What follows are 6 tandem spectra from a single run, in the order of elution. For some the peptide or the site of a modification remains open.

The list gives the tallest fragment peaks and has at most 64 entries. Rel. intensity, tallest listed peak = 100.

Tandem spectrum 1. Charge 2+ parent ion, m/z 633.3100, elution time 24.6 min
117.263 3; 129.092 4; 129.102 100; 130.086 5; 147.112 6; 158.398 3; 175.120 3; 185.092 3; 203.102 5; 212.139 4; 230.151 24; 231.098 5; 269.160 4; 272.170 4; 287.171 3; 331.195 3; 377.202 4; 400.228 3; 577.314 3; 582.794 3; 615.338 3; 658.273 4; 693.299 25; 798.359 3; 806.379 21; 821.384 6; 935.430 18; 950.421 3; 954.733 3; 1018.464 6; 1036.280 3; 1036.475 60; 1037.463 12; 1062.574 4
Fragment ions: y1 +R (175.120); y5 (693.299); y6 +I (806.379); y7 +E (935.430); y8 +T (1036.475); y9 2+ +K (582.794); b2 +TK (230.151); b3 +T (331.195); b5 2+ +EI (287.171); y8-H2O (1018.464); b2-H2O (212.139); int. TE-CO (203.102); int. TE (231.098)
Leading candidate: TKTEISEM[Carbamidomethyl]NR
Confidence: low, 50%
Also possible: TKTEISE[Carbamidomethyl]MNR [very low, 25%]
The doubt is over which residue is modified.
Precursor neutral mass: 1264.605 Da

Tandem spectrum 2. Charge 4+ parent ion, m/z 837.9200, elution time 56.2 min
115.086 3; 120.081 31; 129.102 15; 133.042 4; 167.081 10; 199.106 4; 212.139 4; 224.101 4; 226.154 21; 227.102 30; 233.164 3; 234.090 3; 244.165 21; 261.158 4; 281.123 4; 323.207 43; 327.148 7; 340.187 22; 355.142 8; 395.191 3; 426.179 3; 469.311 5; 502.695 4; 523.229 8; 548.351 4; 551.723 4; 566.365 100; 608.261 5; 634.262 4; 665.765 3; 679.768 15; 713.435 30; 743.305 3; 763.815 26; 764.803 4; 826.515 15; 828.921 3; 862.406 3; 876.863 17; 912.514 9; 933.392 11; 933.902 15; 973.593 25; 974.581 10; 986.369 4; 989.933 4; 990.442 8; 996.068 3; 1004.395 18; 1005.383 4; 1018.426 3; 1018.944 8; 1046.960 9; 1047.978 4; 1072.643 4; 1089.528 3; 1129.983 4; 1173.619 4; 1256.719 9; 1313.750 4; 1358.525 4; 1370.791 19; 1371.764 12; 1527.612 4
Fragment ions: y2 +PK (244.165); y4 +PK (469.311); y5 +P (566.365); y6 +F (713.435); y7 +L (826.515); y8 +F (973.593); y9 +V (1072.643); y11 +PS (1256.719); y12 +G (1313.750); y13 +G (1370.791); y19 2+ (996.068); b6 (743.305); b8 +TC[Carbamidomethyl] (1004.395); b8 2+ (502.695); b11 +PPC[Carbamidomethyl] (1358.525); b11 2+ (679.768); b13 2+ +PA (763.815); b15 2+ +PE (876.863); b16 2+ +L (933.392); b17 2+ +L (989.933); b19 2+ +GG (1046.960); y1-H2O (129.102); y2-H2O (226.154); b8-H2O (986.369); b21-H2O 2+ (1129.983); a2 (234.090); int. PE-CO (199.106); int. PE (227.102); int. FL-CO (233.164); int. FL (261.158); int. PPK (323.207); int. PEL (340.187); int. C[Carbamidomethyl]PP (355.142); int. PAPE (395.191); int. PC[Carbamidomethyl]PA (426.179); int. PPC[Carbamidomethyl]PA (523.229); Imm-F (120.081); Imm-C(cam) (133.042); b16 2+ M+1 (933.902); b17 2+ M+1 (990.442)
Leading candidate: SC[Propionamide]DKTHTC[Carbamidomethyl]PPC[Carbamidomethyl]PAPELLGGPSVFLFPPKPK
Confidence: medium, 70%
Precursor neutral mass: 3347.651 Da

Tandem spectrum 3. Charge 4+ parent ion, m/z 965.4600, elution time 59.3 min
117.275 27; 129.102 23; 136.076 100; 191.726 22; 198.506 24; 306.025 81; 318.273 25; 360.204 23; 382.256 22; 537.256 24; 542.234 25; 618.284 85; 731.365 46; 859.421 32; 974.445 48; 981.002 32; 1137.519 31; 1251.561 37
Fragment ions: y3 +NAR (360.204); y5 +EE (618.284); y6 +L (731.365); y7 +Q (859.421); y8 +D (974.445); y9 +Y (1137.519); y10 +N (1251.561); b17 2+ (981.002); Imm-Y (136.076)
Leading candidate: KISATSIFFESM[Oxidation]PYKVN[Deamidated]PDTGYINYDQLEENAR isolated at M+1
Confidence: medium, 70%
Also possible: KISATSIFFESM[Oxidation]PYKVNPDTGYINYDQLEENAR isolated at M+2 [very low, 15%]
Deamidation and a 13C precursor both add about 1 Da.
Precursor neutral mass: 3857.811 Da (M+1 peak)

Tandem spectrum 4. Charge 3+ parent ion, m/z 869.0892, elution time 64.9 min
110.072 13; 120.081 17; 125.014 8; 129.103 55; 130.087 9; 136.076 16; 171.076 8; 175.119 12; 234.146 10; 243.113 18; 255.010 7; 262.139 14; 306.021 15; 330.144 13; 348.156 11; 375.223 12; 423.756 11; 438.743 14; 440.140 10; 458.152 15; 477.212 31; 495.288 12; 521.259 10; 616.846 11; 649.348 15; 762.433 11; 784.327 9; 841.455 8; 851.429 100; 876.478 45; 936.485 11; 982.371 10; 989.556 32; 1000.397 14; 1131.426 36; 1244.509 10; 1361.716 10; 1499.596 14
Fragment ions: y2 +SK (234.146); y5 +DAT (521.259); y6 +K (649.348); y7 +L (762.433); y8 +N (876.478); y8 2+ (438.743); y9 +I (989.556); y9 2+ (495.288); y12 2+ +SGV (616.846); y13 +E (1361.716); y17 2+ (936.485); b4 (458.152); b8 (1000.397); b9 +M (1131.426); b10 +I (1244.509); y1-H2O (129.103); y1-NH3 (130.087); b4-H2O (440.140); b8-H2O (982.371); b13-H2O (1499.596); Imm-H (110.072); Imm-Y (136.076)
Leading candidate: [Acetyl]-EGNDLYHEMIESGVINLKDATSK
Confidence: fairly high, 85%
Chemical formula: C111H177N29O41S; Share of listed intensity explained: 56%; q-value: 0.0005; Precursor neutral mass: 2604.246 Da

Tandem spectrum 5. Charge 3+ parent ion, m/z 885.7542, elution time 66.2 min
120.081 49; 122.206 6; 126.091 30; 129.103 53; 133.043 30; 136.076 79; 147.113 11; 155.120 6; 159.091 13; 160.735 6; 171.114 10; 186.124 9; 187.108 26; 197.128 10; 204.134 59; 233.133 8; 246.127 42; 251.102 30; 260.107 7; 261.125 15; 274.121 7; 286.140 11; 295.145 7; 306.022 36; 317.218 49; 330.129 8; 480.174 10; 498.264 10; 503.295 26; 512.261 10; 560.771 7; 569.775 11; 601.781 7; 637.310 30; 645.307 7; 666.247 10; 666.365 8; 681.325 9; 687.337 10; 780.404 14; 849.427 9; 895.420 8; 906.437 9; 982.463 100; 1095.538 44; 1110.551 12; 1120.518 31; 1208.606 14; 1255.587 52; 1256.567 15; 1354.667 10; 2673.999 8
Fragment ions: y1 +K (147.113); y2 +G (204.134); y3 +L (317.218); y4 +W (503.295); y5 +Y (666.365); y6 +N (780.404); y7 +D (895.420); y8 +S (982.463); y9 +I (1095.538); y10 +C[Carbamidomethyl] (1255.587); b1 +[Acetyl]-K (171.114); b2 +D (286.140); b5 +TFF (681.325); b8 2+ +KDV (512.261); b9 2+ +D (569.775); y1-H2O (129.103); y2-H2O (186.124); y2-NH3 (187.108); b7-H2O (906.437); b9-H2O 2+ (560.771); int. C[Carbamidomethyl]I-CO (246.127); int. VC[Carbamidomethyl] (260.107); int. C[Carbamidomethyl]I (274.121); int. FF (295.145); int. DVD (330.129); int. SDNY (480.174); Imm-F (120.081); Imm-C(cam) (133.043); Imm-Y (136.076); Imm-W (159.091)
Leading candidate: [Acetyl]-KDTFFKDVDYVC[Carbamidomethyl]ISDNYWLGK
Confidence: fairly high, 90%
Chemical formula: C123H175N27O37S; Share of listed intensity explained: 71%; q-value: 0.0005; Precursor neutral mass: 2654.241 Da

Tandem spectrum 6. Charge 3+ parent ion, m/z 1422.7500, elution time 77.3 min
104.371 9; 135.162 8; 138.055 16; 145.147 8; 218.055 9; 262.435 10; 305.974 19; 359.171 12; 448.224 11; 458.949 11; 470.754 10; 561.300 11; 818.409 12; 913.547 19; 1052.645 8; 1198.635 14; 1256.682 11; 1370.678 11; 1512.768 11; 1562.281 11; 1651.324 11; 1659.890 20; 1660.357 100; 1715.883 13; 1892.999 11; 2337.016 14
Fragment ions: y9 (913.547); y21 2+ (1198.635); y30 2+ (1659.890); b5 (448.224); b6 +L (561.300); b8 +QE (818.409); b28 2+ (1562.281); b4-H2O (359.171)
Leading candidate: ASAFALQEQPVVNAVIDDTTKEVVYRDYIDISVAVATPR isolated at M+2
Confidence: low, 50%
Also possible: ASAFALQEQPVVN[Deamidated]AVIDDTTKEVVYRDYIDISVAVATPR isolated at M+1 [very low, 5%]
Deamidation and a 13C precursor both add about 1 Da.
Precursor neutral mass: 4265.228 Da (M+2 peak)

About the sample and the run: The sample under study is from Homo sapiens. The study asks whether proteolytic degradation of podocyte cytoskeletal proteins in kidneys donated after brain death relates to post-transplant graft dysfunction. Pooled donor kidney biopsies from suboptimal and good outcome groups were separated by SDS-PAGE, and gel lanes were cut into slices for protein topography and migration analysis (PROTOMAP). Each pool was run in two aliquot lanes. Sample conditions: run type: fraction series; material: kidney cortex biopsy, pooled; fraction: gel slice 13. Proteins were proteolysed with trypsin. MS/MS acquired on Q Exactive HF.